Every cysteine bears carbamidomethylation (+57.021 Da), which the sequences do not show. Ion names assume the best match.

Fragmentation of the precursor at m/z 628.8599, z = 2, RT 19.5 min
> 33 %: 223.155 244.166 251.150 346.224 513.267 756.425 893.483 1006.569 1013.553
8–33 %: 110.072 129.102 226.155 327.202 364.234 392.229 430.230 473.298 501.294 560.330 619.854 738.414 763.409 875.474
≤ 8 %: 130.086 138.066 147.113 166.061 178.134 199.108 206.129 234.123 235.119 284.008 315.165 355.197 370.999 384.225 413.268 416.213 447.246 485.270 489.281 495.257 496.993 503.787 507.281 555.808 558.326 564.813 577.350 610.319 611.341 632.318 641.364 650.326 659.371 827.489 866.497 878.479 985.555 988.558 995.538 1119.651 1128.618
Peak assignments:
y1: 147.113
y2: 244.166
y4: 430.230
y5: 558.326
y6: 659.371
y7: 756.425
y8: 893.483
y8^2+: 447.246
y9: 1006.569
y9^2+: 503.787
y10: 1119.651
y10^2+: 560.330
b2: 251.150
b3: 364.234
b4: 501.294
b7: 827.489
b9: 1013.553
b9^2+: 507.281
b10^2+: 555.808
y1-H2O: 129.102
y1-NH3: 130.086
y2-H2O: 226.155
y3-H2O: 355.197
y6-H2O: 641.364
y7-H2O: 738.414
y8-H2O: 875.474
y9-H2O: 988.558
b3-H2O: 346.224
b8-H2O: 866.497
b9-H2O: 995.538
a2: 223.155
a4: 473.298
a9: 985.555
p-H2O^2+: 619.854
internal PT: 199.108
internal HP: 235.119
internal KGE: 315.165
internal PTK: 327.202
internal PTKG: 384.225
internal TKGE: 416.213
internal PTKGE: 513.267
internal PTKGEP: 610.319
Imm-H: 110.072
Potential peptides: {"HLLHPTKGEPK": 0.99}
Mods: none | Formula: C57H93N17O15 | Mass error: +1.2 ppm | Bonds covered: 9 of 10 | Taxon: Homo sapiens | Neutral mass: 1255.705 Da | Stretches of unproven order: G8-E9

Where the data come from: The sample was taken from Homo sapiens. Proteins were cut into peptides with trypsin. Which fragmentation method? HCD.